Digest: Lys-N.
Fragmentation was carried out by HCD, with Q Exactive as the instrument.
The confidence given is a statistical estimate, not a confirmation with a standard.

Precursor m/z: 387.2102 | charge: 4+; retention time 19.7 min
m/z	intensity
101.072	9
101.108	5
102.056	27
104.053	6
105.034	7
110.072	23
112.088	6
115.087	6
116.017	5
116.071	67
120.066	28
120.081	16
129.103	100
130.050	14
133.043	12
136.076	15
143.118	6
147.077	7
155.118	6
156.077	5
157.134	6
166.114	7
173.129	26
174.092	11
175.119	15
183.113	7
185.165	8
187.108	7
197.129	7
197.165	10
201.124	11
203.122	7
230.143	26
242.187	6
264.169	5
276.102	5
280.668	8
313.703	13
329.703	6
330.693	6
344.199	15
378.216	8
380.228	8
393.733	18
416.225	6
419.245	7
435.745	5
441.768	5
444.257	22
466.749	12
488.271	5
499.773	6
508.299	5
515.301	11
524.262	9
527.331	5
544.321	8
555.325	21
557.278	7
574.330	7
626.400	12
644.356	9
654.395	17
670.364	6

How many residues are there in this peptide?
A total of 12 residues.

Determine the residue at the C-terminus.
It is glutamine (Q).

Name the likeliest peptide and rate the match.
KIC(cam)QETVIDRRQ (99%)

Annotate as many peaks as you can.
- 102.056: immonium E
- 230.143: y3++
- 444.257: y7++
- 393.733: y6++
- 344.199: y5++
- 130.050: y1-NH3+
- 133.043: immonium C(cam)
- 101.072: immonium Q
- 557.278: y4-NH3+
- 147.077: y1+
- 499.773: y8-H2O++
- 670.364: y5-NH3+
- 112.088: immonium R-NH3
- 242.187: b2+
- 435.745: y7-NH3++
- 101.108: a1+

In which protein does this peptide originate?
VWFA domain-containing protein (A0A1I8G8D6), residues 166 to 177 (not unique: other genes encoding it, 1).

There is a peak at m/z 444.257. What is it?
The signal at m/z 444.257 is annotated y7++: the last 7 residues (TVIDRRQ), charge 2+.

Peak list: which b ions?
b2.

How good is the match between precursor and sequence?
The theoretical m/z is 387.2096, which gives an error of +1.5 ppm.